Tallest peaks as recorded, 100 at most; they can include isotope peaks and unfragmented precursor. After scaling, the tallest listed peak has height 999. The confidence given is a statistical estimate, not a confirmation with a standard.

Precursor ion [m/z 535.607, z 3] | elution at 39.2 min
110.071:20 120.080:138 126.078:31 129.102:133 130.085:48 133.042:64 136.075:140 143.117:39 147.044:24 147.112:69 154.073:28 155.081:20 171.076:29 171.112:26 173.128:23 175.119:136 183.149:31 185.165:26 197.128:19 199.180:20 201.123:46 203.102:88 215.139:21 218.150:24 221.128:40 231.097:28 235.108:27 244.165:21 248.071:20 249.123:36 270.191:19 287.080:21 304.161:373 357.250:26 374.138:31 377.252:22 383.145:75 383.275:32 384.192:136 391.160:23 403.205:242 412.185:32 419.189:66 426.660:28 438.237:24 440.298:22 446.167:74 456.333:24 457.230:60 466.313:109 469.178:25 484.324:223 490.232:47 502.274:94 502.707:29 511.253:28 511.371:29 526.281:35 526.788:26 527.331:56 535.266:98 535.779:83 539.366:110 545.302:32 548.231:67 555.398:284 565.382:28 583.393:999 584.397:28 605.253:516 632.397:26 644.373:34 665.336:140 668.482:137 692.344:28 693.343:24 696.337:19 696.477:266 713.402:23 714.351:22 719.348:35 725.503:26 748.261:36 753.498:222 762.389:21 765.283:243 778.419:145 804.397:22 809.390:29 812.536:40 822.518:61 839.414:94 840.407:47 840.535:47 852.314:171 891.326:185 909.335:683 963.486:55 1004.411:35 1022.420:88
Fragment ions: 175.119 y1; 304.161 y2; 419.189 y3; 548.231 y4; 605.253 y5; 765.283 y6; 383.145 y6^2; 852.314 y7; 426.660 y7^2; 909.335 y8; 1022.420 y9; 270.191 b2; 383.275 b3; 484.324 b4; 583.393 b5; 696.477 b6; 753.498 b7; 377.252 b7^2; 840.535 b8; 748.261 y6-17; 374.138 y6-18^2; 891.326 y8-18; 446.167 y8-18^2; 1004.411 y9-18; 502.707 y9-18^2; 466.313 b4-18; 565.382 b5-18; 822.518 b8-18; 555.398 a5; 668.482 a6; 725.503 a7; 812.536 a8; 143.117 internal IG-28; 171.112 internal IG; 173.128 internal TV-28; 197.128 internal IT-18; 201.123 internal TV; 215.139 internal IT; 248.071 internal SC[Carbamidomethyl]; 133.042 immonium C(cam); 584.397 b5+i
Sequences that fit:
1. RIITVIGSC[Carbamidomethyl]GEDER: high, 99%
Calculated mass: 1603.7988 Da
Bonds covered: 12 of 13
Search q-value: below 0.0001

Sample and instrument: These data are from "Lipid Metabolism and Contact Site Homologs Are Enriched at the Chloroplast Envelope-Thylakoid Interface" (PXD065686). This sample is of Lathyrus oleraceus origin. Conditions of this sample: material: chloroplast membrane fraction; extract: sucrose gradient membrane fraction, in-gel tryptic digest. Protein cleavage by trypsin. Instrument = Orbitrap Eclipse.